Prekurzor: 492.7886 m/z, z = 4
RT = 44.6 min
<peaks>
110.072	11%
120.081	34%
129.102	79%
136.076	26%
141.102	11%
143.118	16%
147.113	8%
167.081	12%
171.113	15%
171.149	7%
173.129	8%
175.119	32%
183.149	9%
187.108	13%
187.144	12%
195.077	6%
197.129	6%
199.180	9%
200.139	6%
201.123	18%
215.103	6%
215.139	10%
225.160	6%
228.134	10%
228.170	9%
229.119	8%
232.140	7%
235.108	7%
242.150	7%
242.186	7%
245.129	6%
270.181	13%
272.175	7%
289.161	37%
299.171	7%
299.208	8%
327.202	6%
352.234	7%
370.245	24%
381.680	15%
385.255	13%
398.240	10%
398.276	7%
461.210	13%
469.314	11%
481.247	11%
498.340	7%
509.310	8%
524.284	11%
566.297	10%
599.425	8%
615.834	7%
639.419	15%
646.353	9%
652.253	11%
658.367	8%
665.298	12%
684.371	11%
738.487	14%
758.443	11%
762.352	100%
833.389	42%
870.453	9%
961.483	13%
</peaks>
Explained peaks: 120.081 imm. F | 143.118 int. GL-CO | 171.113 int. GL | 175.119 y1 | 200.139 int. KA | 225.160 b2-NH3 | 228.134 int. QV | 228.170 int. KV | 242.150 int. LQ | 242.186 b2 | 270.181 int. VGL | 289.161 y2 | 299.171 int. GLQ | 299.208 int. AVK | 327.202 int. QVV | 370.245 int. AVKA | 381.680 y7^2 | 398.240 int. VGLQ | 398.276 b4 | 461.210 y4 | 481.247 y9^2 | 566.297 y11^2 | 615.834 y12^2 | 639.419 b6 | 665.298 y6 | 738.487 b7 | 762.352 y7 | 833.389 y8 | 961.483 y9
Candidates, best first:
#1 LKVGLQVVAVKAPGFGDNR (confident)
Mods: none; Calculated mass: 1967.1316 Da; Matched intensity: 55%; Bonds covered: 12 of 18; Measured neutral mass: 1967.125 Da; Residues whose order the peaks leave open: L1-K2, V3-G4, L5-Q6, A9-V10, G14-F15, G16-D17

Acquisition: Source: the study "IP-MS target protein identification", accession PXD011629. Sample conditions: material: SDS-PAGE gel band of immunoprecipitate; treatment: immunoprecipitation with monoclonal antibody; extract: antibody pull-down, in-gel digest. The protease used was trypsin. Which fragmentation method? HCD.